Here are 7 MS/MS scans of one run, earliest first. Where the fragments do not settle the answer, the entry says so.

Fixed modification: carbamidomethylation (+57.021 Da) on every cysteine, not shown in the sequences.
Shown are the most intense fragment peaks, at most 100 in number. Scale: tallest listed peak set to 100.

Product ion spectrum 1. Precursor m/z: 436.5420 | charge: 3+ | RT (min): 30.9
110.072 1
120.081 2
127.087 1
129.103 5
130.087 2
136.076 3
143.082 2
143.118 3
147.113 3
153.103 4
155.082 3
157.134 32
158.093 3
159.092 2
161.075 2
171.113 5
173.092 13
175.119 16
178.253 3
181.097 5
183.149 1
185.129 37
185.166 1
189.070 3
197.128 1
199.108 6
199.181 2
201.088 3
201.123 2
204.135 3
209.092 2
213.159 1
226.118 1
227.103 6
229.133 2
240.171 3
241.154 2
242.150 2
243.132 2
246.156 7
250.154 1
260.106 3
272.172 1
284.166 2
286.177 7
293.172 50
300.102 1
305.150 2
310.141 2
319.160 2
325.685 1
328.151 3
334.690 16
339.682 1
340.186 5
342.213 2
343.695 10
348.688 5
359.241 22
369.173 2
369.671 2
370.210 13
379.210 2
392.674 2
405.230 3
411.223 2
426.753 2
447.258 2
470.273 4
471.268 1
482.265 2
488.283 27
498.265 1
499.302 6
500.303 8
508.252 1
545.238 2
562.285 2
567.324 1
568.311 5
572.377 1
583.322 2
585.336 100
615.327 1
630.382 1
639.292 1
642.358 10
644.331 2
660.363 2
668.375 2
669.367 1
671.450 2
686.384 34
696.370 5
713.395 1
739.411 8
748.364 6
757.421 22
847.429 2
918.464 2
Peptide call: AEGMAVWDKDGK as its M+1 isotope
Match confidence: 0.90
Intensity explained: 7%
Neutral mass: 1306.604 Da (M+1 peak)
Peak annotations:
| m/z | ion |
|---|---|
| 147.11 | y(1) |
| 204.14 | y(2) |
| 319.16 | y(3) |
| 447.26 | y(4) |
| 562.29 | y(5) |
| 748.36 | y(6) |
| 847.43 | y(7) |
| 918.46 | y(8) |
| 201.09 | b(2) |
| 129.10 | y(1)-H2O |
| 130.09 | y(1)-NH3 |
| 173.09 | a(2) |
| 159.09 | imm(W) |

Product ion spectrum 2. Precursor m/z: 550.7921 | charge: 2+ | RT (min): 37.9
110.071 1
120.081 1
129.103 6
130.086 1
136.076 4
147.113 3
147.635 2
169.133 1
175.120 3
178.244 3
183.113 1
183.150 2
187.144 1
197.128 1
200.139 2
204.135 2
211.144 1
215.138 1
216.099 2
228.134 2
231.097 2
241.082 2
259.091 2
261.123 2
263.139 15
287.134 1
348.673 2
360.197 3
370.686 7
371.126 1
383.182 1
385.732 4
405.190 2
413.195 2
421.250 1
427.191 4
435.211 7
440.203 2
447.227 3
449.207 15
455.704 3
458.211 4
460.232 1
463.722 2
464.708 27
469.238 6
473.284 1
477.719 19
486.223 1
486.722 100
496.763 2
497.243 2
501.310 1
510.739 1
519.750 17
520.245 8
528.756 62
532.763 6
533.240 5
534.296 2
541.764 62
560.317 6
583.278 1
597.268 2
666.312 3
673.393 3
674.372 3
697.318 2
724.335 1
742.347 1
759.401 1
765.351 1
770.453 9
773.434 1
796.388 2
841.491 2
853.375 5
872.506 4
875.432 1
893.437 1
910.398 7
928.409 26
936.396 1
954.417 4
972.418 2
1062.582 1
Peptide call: EEAPLSLGQR as its M+1 isotope
Match confidence: 0.90
Intensity explained: 7%
Neutral mass: 1099.570 Da (M+1 peak)
Peak annotations:
| m/z | ion |
|---|---|
| 175.12 | y(1) |
| 360.20 | y(3) |
| 473.28 | y(4) |
| 560.32 | y(5) |
| 673.39 | y(6) |
| 770.45 | y(7) |
| 385.73 | y(7)++ |
| 841.49 | y(8) |
| 421.25 | y(8)++ |
| 259.09 | b(2) |
| 241.08 | b(2)-H2O |
| 231.10 | a(2) |

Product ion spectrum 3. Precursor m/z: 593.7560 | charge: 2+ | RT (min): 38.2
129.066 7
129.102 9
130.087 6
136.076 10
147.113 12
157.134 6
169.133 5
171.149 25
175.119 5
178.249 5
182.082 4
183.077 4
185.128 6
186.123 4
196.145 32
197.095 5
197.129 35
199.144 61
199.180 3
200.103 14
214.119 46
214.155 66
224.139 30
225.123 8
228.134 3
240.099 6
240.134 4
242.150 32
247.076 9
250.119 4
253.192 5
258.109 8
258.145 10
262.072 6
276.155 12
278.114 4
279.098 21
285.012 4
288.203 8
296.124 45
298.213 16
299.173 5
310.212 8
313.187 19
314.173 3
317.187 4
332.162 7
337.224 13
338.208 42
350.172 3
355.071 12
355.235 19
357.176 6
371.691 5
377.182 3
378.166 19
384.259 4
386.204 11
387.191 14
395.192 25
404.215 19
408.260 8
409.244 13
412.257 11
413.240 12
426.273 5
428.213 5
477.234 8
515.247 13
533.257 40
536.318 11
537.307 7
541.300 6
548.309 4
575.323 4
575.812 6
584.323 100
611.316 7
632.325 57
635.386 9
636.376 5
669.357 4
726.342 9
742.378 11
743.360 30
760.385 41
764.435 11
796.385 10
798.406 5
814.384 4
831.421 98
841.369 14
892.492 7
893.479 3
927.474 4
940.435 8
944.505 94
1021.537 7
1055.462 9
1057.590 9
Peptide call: MDVDN(deam)SSVYR
Match confidence: 0.80
Neutral mass: 1185.497 Da
Peak annotations:
| m/z | ion |
|---|---|
| 175.12 | y(1) |
| 611.32 | y(5) |
| 726.34 | y(6) |
| 841.37 | y(7) |
| 940.44 | y(8) |
| 1055.46 | y(9) |
| 247.08 | b(2) |
| 136.08 | imm(Y) |

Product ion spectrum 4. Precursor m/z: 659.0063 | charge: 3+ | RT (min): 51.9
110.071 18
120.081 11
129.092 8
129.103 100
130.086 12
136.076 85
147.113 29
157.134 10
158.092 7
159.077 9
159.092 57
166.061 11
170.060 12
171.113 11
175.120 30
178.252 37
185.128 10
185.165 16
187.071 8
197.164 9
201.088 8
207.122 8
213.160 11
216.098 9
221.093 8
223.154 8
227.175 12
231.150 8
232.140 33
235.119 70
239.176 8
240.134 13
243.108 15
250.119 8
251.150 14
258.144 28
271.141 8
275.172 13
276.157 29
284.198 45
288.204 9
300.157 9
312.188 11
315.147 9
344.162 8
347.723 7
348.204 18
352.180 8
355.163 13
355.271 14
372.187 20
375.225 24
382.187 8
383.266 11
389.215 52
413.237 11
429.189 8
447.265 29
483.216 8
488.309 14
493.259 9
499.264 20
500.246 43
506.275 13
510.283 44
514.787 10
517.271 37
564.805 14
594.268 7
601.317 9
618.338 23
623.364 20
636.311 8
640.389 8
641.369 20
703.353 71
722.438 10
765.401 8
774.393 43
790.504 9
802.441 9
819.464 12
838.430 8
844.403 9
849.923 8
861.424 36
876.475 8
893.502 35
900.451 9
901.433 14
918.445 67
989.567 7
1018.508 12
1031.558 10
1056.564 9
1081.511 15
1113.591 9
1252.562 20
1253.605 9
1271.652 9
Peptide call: KFPHLVGNYGSAWQNQK as its M+1 isotope
Match confidence: 0.99
Intensity explained: 64%
Neutral mass: 1973.997 Da (M+1 peak)
Peak annotations:
| m/z | ion |
|---|---|
| 147.11 | y(1) |
| 275.17 | y(2) |
| 389.22 | y(3) |
| 517.27 | y(4) |
| 703.35 | y(5) |
| 352.18 | y(5)++ |
| 774.39 | y(6) |
| 861.42 | y(7) |
| 918.45 | y(8) |
| 1081.51 | y(9) |
| 1252.56 | y(11) |
| 849.92 | y(15)++ |
| 510.28 | b(4) |
| 623.36 | b(5) |
| 312.19 | b(5)++ |
| 722.44 | b(6) |
| 893.50 | b(8) |
| 1056.56 | b(9) |
| 1113.59 | b(10) |
| 1271.65 | b(12) |
| 129.10 | y(1)-H2O |
| 130.09 | y(1)-NH3 |
| 258.14 | y(2)-NH3 |
| 372.19 | y(3)-NH3 |
| 499.26 | y(4)-H2O |
| 500.25 | y(4)-NH3 |
| 844.40 | y(7)-NH3 |
| 493.26 | b(4)-NH3 |
| 876.48 | b(8)-NH3 |
| 159.08 | internal-SA |
| 185.17 | internal-LV-CO |
| 213.16 | internal-LV |
| 216.10 | internal-GSA |
| 221.09 | internal-YG |
| 223.15 | internal-HL-CO |
| 235.12 | internal-PH |
| 243.11 | internal-QN |
| 251.15 | internal-HL |
| 271.14 | internal-VGN |
| 315.15 | internal-WQ |
| 348.20 | internal-PHL |
| 382.19 | internal-FPH |
| 429.19 | internal-WQN |
| 618.34 | internal-PHLVGN |
| 110.07 | imm(H) |
| 120.08 | imm(F) |
| 136.08 | imm(Y) |
| 159.09 | imm(W) |

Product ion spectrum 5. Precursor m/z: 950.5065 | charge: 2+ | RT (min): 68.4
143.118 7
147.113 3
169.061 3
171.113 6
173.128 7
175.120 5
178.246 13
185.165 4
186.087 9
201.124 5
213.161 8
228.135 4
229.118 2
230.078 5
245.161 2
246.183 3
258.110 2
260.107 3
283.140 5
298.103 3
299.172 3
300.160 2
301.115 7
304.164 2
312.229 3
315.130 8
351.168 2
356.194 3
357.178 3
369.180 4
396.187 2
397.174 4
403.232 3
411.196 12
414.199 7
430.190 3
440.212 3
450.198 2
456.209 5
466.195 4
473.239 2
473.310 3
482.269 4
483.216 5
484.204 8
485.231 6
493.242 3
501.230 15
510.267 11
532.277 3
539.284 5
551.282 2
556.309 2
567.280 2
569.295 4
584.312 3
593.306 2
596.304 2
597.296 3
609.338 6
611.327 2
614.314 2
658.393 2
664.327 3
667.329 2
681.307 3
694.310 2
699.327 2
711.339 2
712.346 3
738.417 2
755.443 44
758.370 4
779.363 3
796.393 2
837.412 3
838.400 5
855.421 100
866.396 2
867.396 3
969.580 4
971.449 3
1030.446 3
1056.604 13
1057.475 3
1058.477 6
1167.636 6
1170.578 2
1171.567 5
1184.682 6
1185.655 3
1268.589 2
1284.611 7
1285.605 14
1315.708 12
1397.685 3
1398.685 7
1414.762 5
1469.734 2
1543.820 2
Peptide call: AVGQEVMQSLTPGQQVVK as its M+1 isotope
Match confidence: 0.99
Intensity explained: 31%
Neutral mass: 1898.998 Da (M+1 peak)
Peak annotations:
| m/z | ion |
|---|---|
| 147.11 | y(1) |
| 246.18 | y(2) |
| 473.31 | y(4) |
| 658.39 | y(6) |
| 755.44 | y(7) |
| 969.58 | y(9) |
| 1056.60 | y(10) |
| 1184.68 | y(11) |
| 1315.71 | y(12) |
| 1414.76 | y(13) |
| 1543.82 | y(14) |
| 171.11 | b(2) |
| 228.14 | b(3) |
| 356.19 | b(4) |
| 485.23 | b(5) |
| 584.31 | b(6) |
| 738.42 | y(7)-NH3 |
| 1167.64 | y(11)-NH3 |
| 567.28 | b(6)-NH3 |
| 143.12 | a(2) |
| 556.31 | a(6) |
| 283.14 | internal-PGQ |
| 315.13 | internal-GQE |
| 357.18 | internal-QEV |
| 414.20 | internal-VGQE |
| 510.27 | internal-PGQQV |
| 609.34 | internal-PGQQVV |

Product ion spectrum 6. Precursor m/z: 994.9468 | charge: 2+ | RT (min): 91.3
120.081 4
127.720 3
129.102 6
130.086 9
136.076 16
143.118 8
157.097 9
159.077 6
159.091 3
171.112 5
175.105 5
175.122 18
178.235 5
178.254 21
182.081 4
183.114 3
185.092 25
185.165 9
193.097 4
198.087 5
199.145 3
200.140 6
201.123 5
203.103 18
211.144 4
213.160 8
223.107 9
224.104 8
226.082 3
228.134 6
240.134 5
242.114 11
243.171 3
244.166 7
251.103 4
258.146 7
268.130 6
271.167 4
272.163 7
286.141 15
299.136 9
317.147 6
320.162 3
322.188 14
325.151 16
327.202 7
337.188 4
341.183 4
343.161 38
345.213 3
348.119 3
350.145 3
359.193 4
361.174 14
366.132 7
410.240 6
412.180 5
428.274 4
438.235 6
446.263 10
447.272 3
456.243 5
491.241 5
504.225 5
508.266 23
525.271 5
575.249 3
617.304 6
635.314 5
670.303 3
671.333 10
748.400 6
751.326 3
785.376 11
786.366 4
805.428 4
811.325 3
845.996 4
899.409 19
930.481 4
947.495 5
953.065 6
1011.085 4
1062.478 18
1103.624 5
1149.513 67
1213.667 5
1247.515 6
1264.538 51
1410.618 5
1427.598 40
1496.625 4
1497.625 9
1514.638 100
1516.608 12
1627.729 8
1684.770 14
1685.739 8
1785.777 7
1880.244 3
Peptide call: TTTGISYDSYNNYWFR as its M+1 isotope
Match confidence: 0.99
Intensity explained: 65%
Neutral mass: 1987.879 Da (M+1 peak)
Peak annotations:
| m/z | ion |
|---|---|
| 175.12 | y(1) |
| 322.19 | y(2) |
| 508.27 | y(3) |
| 671.33 | y(4) |
| 785.38 | y(5) |
| 899.41 | y(6) |
| 1062.48 | y(7) |
| 1149.51 | y(8) |
| 575.25 | y(8)++ |
| 1264.54 | y(9) |
| 1427.60 | y(10) |
| 1514.64 | y(11) |
| 1627.73 | y(12) |
| 1684.77 | y(13) |
| 1785.78 | y(14) |
| 203.10 | b(2) |
| 361.17 | b(4) |
| 491.24 | y(3)-NH3 |
| 1247.52 | y(9)-NH3 |
| 1496.63 | y(11)-H2O |
| 1497.63 | y(11)-NH3 |
| 185.09 | b(2)-H2O |
| 286.14 | b(3)-H2O |
| 343.16 | b(4)-H2O |
| 456.24 | b(5)-H2O |
| 175.11 | a(2) |
| 143.12 | internal-GI-CO |
| 159.08 | internal-TG |
| 171.11 | internal-GI |
| 183.11 | internal-IS-H2O |
| 201.12 | internal-IS |
| 223.11 | internal-SY-CO |
| 240.13 | internal-GIS-H2O |
| 251.10 | internal-SY |
| 258.15 | internal-GIS |
| 272.16 | internal-TGI |
| 348.12 | internal-SYD-H2O |
| 359.19 | internal-TGIS |
| 366.13 | internal-SYD |
| 120.08 | imm(F) |
| 136.08 | imm(Y) |
| 159.09 | imm(W) |

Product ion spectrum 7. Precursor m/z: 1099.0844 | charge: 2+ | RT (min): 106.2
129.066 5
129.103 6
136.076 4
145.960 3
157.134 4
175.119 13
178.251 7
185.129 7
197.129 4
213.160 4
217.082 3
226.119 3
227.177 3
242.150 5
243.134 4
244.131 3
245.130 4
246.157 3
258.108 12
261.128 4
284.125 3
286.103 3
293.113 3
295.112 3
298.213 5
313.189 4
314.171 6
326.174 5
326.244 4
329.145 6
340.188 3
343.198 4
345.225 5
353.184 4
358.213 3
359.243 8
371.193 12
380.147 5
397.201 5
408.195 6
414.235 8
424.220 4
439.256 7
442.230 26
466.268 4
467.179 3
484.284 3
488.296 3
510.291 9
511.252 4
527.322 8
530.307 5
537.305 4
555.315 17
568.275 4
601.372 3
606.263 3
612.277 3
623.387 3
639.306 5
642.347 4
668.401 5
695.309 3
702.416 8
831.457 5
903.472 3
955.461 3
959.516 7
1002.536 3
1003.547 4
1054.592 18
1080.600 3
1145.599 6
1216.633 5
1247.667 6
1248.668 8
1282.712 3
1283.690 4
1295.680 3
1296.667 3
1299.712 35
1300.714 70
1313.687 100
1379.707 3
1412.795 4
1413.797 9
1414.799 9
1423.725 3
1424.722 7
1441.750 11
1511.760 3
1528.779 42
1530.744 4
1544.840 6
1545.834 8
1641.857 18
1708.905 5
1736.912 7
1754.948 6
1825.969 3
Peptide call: GAELALLSQPAWQETLELAR as its M+1 isotope
Match confidence: 0.99
Intensity explained: 52%
Neutral mass: 2196.154 Da (M+1 peak)
Peak annotations:
| m/z | ion |
|---|---|
| 175.12 | y(1) |
| 246.16 | y(2) |
| 359.24 | y(3) |
| 601.37 | y(5) |
| 702.42 | y(6) |
| 831.46 | y(7) |
| 959.52 | y(8) |
| 1145.60 | y(9) |
| 1216.63 | y(10) |
| 1313.69 | y(11) |
| 1441.75 | y(12) |
| 1528.78 | y(13) |
| 1641.86 | y(14) |
| 1754.95 | y(15) |
| 1825.97 | y(16) |
| 129.07 | b(2) |
| 258.11 | b(3) |
| 371.19 | b(4) |
| 442.23 | b(5) |
| 555.32 | b(6) |
| 668.40 | b(7) |
| 1708.91 | b(16) |
| 1295.68 | y(11)-H2O |
| 1296.67 | y(11)-NH3 |
| 1423.73 | y(12)-H2O |
| 1424.72 | y(12)-NH3 |
| 1511.76 | y(13)-NH3 |
| 353.18 | b(4)-H2O |
| 424.22 | b(5)-H2O |
| 537.31 | b(6)-H2O |
| 343.20 | a(4) |
| 414.24 | a(5) |
| 527.32 | a(6) |
| 157.13 | internal-LA-CO |
| 185.13 | internal-LA |
| 226.12 | internal-QP |
| 227.18 | internal-LL |
| 243.13 | internal-EL |
| 298.21 | internal-LAL |
| 314.17 | internal-AEL |
| 612.28 | internal-PAWQE |

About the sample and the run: The sample was sourced from Moorella thermoacetica ATCC 39073. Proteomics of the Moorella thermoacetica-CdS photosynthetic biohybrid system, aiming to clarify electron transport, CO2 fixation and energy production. Experimental condition: strain: ATCC 39073. The digesting enzyme was trypsin. Mass spectrometer: Orbitrap Fusion Lumos. Fragmentation method: HCD.